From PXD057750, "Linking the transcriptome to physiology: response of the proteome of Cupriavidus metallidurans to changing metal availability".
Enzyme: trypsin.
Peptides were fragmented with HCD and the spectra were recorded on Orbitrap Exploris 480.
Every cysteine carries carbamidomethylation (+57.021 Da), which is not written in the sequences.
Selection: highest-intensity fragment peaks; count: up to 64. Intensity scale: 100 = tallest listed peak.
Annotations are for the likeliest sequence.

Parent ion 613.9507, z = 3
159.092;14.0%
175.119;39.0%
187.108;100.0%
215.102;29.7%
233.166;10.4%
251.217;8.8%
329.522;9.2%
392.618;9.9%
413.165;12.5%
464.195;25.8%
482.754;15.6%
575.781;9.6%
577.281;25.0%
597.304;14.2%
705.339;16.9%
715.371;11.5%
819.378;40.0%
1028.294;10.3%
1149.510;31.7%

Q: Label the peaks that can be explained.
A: 175.12 y1+, 187.11 a2+, 215.10 b2+, 413.17 b4-H2O+, 464.20 y3+, 577.28 y4+, 705.34 y5+, 819.38 y6+, 1149.51 y9+

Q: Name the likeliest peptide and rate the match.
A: DVESFIGCLNQLCER
Probability correct: 99%